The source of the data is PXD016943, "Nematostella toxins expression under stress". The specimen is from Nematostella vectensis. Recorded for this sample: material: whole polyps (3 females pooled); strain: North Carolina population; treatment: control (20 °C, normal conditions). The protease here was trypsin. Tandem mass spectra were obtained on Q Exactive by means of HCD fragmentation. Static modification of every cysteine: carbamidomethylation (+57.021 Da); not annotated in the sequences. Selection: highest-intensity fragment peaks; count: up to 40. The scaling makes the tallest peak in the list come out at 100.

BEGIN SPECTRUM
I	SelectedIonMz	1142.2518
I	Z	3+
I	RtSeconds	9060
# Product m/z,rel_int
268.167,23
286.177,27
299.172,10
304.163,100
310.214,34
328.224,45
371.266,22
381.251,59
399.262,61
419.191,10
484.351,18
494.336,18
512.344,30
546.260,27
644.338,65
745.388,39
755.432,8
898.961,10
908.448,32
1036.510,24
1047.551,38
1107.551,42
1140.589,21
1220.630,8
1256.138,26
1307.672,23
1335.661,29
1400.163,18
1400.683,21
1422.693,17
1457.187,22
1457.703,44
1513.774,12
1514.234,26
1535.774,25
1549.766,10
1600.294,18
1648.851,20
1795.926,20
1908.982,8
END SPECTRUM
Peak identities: y2 = 304.163, y3 = 419.191, y5 = 644.338, y6 = 745.388, y7 = 908.448, y8 = 1036.510, y9 = 1107.551, y10 = 1220.630, y11 = 1307.672, y12 = 1422.693, y13 = 1535.774, y14 = 1648.851, y15 = 1795.926, y18^2 = 1047.551, y19^2 = 1140.589, y22^2 = 1335.661, y23^2 = 1400.163, y24^2 = 1457.187, b3 = 328.224, b4 = 399.262, b5 = 512.344, b7 = 755.432, b3-H2O = 310.214, b4-H2O = 381.251, b5-H2O = 494.336, a4 = 371.266, a5 = 484.351, LTA-H2O internal = 268.167, LTA internal = 286.177, ALN internal = 299.172
Likeliest peptide: LLTALNECTEWGQIFILDSLAQYTPKDER
Certainty: 0.99
Other contenders: none
Mods: only the fixed ones
Mass error: +9.2 ppm
Share of listed intensity explained: 82%
Backbone bonds with an ion: 20 of 28
Neutral mass: 3423.734 Da